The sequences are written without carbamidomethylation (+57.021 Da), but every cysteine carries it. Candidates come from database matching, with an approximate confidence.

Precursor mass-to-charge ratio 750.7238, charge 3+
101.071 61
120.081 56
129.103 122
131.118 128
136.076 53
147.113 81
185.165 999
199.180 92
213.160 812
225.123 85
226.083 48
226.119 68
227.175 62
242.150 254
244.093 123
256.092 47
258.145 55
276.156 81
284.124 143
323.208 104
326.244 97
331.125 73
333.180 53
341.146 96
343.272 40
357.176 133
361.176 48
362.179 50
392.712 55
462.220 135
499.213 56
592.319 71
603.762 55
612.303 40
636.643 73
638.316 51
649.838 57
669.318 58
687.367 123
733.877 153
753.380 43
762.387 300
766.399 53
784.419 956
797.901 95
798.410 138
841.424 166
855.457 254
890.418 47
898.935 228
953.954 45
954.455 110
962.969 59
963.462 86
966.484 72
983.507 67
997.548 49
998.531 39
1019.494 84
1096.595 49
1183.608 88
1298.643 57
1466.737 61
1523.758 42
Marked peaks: 101.07 is immonium Q | 129.10 is y1-H2O | 147.11 is y1 | 185.17 is a2 | 199.18 is IL-CO internal | 213.16 is b2 | 226.12 is AGP internal | 227.18 is IL internal | 242.15 is LQ internal | 244.09 is QD internal | 258.15 is y2-H2O | 276.16 is y2 | 284.12 is PAD internal | 323.21 is PPK internal | 326.24 is b3 | 331.13 is QDS internal | 341.15 is GPAD internal | 357.18 is LQD internal | 392.71 is y7^2 | 462.22 is y4 | 592.32 is y11^2 | 638.32 is PPKGEE internal | 649.84 is y12^2 | 687.37 is y6 | 733.88 is y14^2 | 753.38 is y15-H2O^2 | 762.39 is y15^2 | 766.40 is b8-H2O | 784.42 is b8 | 797.90 is y16^2 | 798.41 is y16^2 iso1 | 841.42 is y17^2 | 855.46 is y8 | 890.42 is y18-NH3^2 | 898.94 is y18^2 | 953.95 is y19-H2O^2 | 954.46 is y19-NH3^2 | 962.97 is y19^2 | 963.46 is y19^2 iso1 | 966.48 is y9-NH3 | 983.51 is y9 | 1019.49 is y20^2 | 1096.60 is y10 | 1298.64 is y12 | 1466.74 is b15 | 1523.76 is y15
Possible peptides:
* VILQDSAGPADSLQAPPKGEEK [0.99]
Chemical formula: C97H160N26O35 | Monoisotopic mass: 2249.1539 Da | Precursor mass error: -1.9 ppm | Share of listed intensity explained: 87% | Bond coverage: 17 of 21 | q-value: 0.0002 | Protein: Telomere-associated protein RIF1 (Rif1, Q6PR54) | Protein's organism: Mus musculus | Precursor neutral mass: 2249.150 Da | Order not fixed by the main ion series: V1-I2, P9-A10, P17-K18, G19-E20

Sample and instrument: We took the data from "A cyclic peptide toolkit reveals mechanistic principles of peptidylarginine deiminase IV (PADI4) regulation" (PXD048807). The sample material stems from Mus musculus. Recorded for this sample: strain: E14 mouse embryonic stem cells; material: cell lysate; genotype: stable expression of human PADI4; extract: cyclic peptide pull-down. Protease used: trypsin. Instrument = Q Exactive; fragmentation = HCD.